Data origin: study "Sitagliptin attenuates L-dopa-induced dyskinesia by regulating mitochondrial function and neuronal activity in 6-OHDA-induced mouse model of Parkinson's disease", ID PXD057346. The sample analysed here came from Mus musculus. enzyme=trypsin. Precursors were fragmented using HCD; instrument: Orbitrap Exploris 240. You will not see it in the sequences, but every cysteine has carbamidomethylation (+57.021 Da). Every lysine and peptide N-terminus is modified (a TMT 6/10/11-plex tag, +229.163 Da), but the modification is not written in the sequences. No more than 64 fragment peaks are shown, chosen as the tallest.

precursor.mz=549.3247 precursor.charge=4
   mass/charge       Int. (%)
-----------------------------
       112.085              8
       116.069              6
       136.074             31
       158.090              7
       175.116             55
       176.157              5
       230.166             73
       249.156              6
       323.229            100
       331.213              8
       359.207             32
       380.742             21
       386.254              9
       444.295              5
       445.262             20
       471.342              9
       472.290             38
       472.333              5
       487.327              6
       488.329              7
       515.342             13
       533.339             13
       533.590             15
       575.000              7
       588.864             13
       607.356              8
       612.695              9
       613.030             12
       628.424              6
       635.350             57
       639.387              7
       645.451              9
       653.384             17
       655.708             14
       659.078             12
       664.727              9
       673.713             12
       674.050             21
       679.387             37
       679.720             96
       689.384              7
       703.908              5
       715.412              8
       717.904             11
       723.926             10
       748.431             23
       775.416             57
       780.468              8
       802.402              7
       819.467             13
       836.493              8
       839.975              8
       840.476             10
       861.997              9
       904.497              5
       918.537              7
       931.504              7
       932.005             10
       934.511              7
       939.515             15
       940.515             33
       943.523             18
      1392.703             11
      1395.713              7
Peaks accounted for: 112.085 (imm(R-17)), 136.074 (imm(Y)), 158.090 (y1-17), 175.116 (y1), 230.166 (whole tag), 323.229 (y3^2), 331.213 (a1), 359.207 (b1), 380.742 (y4^2), 444.295 (a2), 445.262 (y5^2), 471.342 (int LK), 472.290 (b2), 515.342 (y2-17), 575.000 (y10^3), 588.864 (b6^2), 607.356 (a3), 612.695 (y11^3), 613.030 (y11^3 iso1), 628.424 (y3-17), 635.350 (b3), 645.451 (y3), 653.384 (b7^2), 715.412 (y8-17^2), 717.904 (b8^2), 723.926 (y8^2), 748.431 (b4), 775.416 (b9^2), 780.468 (y9^2), 819.467 (b5), 861.997 (y10^2), 918.537 (y11^2)
Candidate: ELYLAKEEDLKR
Est. probability: 99%
Next best: none
Molecular formula: C91[13C]12H171N20[15N]3O28
Monoisotopic mass: 2193.2978 Da
Precursor error: -12.8 ppm
Bond coverage: 10 of 11
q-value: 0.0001
Protein match: Rab GTPase-binding effector protein 1 (Rabep1, O35551)
Location: 48-59
Taxon: Mus musculus
Precursor neutral mass: 2193.270 Da
Order taken from the database: L10-K11